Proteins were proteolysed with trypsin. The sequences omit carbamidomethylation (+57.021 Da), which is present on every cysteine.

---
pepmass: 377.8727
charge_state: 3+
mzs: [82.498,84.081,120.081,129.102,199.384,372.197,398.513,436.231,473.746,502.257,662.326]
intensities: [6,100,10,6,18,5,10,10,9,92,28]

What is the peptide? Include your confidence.
KGQRPENFR
How sure: 99%

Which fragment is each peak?
imm. K-NH3 (84.081), imm. F (120.081), precursor-NH3+++ (372.197), y3 (436.231), y7++ (473.746), y8++ (502.257), y5 (662.326)